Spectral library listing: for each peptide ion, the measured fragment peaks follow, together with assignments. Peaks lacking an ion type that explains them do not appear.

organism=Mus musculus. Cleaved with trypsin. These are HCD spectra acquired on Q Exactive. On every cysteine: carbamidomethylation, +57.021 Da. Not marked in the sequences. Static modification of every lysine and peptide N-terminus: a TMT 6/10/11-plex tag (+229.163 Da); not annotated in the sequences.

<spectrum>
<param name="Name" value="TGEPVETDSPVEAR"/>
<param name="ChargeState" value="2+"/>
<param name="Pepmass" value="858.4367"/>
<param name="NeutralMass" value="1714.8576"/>
<mzs>158.092 175.119 230.170 246.156 303.223 331.218 388.239 489.286 517.282 551.772 554.291 571.319 658.351 713.402 842.438 1058.514 1059.521 1199.582</mzs>
<intensities>192 499 833 630 87 299 202 312 743 58 52 59 999 176 227 200 266 226</intensities>
<label>"y1-NH3" "y1" "intact tag" "y2" "a1" "b1" "b2" "a3" "b3" "y10^2" "y5-NH3" "y5" "y6" "b5" "b6" "b8" "b8 M+1" "y11"</label>
</spectrum>
Chance of being right: 0.99

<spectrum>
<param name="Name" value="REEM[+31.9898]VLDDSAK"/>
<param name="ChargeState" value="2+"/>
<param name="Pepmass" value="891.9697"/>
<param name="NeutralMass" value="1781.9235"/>
<mzs>230.170 376.276 386.271 447.312 498.290 515.315 516.334 534.345 644.358 649.372 764.397 790.355 807.385 877.475 878.463 882.963 883.458 906.449 1117.545 1134.564 1139.584 1232.567 1249.592 1397.658</mzs>
<intensities>760 366 146 110 29 85 46 999 102 357 31 26 37 29 101 77 321 26 37 437 29 38 422 41</intensities>
<label>"intact tag" "y1" "b1" "y2" "b2-NH3" "b2" "y3-H2O" "y3" "b3" "y4" "y5" "b4-NH3" "b4" "y6" "a5" "precursor-H2O^2" "precursor-NH3^2" "b5" "b7-NH3" "b7" "y8" "b8-NH3" "b8" "y10"</label>
</spectrum>
Chance of being right: 0.90

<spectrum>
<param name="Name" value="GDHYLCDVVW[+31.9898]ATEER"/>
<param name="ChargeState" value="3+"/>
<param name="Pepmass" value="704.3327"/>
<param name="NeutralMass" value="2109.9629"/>
<mzs>102.056 110.072 112.087 133.043 136.076 158.093 175.119 230.170 270.143 276.065 304.162 351.674 389.148 402.219 408.215 511.283 521.269 534.252 539.278 545.745 605.287 674.348 702.340 806.333 815.425 816.430 823.359 922.422 1021.495</mzs>
<intensities>79 471 50 49 999 113 408 326 236 117 126 231 28 460 70 155 36 33 802 152 65 73 124 110 44 45 59 88 35</intensities>
<label>"imm E" "imm H" "imm R-NH3" "imm C(cam)" "imm Y" "y1-NH3" "y1" "intact tag" "b3^2" "int CD" "y2" "b4^2" "int LCD" "b2" "b5^2" "a3" "b3-H2O" "y4" "b3" "b7^2" "y5" "a4" "b4" "y6-NH3" "b5" "b5 M+1" "y6" "y7" "y8"</label>
</spectrum>
Chance of being right: 0.90